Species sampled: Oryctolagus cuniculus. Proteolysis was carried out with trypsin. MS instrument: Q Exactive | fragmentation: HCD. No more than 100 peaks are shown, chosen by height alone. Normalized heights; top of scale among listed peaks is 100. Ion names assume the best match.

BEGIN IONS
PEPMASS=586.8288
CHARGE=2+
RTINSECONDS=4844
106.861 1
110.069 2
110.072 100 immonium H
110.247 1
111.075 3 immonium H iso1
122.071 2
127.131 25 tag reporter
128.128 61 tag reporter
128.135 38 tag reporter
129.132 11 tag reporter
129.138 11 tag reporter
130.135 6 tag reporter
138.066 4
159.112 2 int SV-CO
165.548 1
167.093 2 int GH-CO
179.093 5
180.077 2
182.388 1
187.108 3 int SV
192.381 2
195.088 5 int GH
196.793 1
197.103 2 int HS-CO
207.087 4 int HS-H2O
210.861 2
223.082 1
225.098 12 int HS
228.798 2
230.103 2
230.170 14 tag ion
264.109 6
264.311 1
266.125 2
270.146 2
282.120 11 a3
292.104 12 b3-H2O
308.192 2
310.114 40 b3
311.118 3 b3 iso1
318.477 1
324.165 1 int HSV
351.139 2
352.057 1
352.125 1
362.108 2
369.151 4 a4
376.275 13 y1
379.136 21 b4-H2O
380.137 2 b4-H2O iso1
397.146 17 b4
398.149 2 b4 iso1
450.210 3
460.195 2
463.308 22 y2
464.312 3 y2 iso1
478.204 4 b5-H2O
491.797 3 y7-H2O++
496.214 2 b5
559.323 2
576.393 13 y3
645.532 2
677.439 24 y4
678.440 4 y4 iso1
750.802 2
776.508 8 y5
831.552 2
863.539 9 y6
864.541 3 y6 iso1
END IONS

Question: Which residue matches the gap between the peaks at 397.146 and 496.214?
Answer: Here the gap is 99.068, a match for valine (V) with its residue mass of 99.068.

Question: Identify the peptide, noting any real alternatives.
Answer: DGHSVTLSK[TMT6plex] (99%)

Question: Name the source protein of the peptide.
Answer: Protein S100-A11 (S100A11, P24480), residues 25 to 33 (other genes whose proteins hold it: 1).

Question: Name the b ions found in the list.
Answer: b3, b4 and b5.

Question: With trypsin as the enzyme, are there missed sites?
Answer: Missed cleavages: none.